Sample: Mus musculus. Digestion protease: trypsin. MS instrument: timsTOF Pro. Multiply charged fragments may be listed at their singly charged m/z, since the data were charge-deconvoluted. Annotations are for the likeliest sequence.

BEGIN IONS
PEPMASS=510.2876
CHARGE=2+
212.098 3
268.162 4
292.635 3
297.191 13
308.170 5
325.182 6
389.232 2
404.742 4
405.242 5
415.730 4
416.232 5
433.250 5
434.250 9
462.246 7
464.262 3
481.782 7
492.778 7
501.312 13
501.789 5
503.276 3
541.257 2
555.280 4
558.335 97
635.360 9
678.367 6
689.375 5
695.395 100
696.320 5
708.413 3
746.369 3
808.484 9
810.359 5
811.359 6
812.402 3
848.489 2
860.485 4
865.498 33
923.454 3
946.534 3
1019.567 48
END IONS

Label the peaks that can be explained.
501.312 = y5 | 558.335 = y6 +G | 695.395 = y7 +H | 808.484 = y8 +L | 404.742 = y8(2+) | 865.498 = y9 +G | 433.250 = y9(2+) | 481.782 = y10(2+) +P | 325.182 = b4 | 462.246 = b5 +H | 689.375 = b8 +GGI | 678.367 = y7-17 | 848.489 = y9-17 | 297.191 = a4 | 434.250 = a5 | 1019.567 = prec | 308.170 = int GLH

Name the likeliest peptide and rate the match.
GPGLHGGIVGR [99%]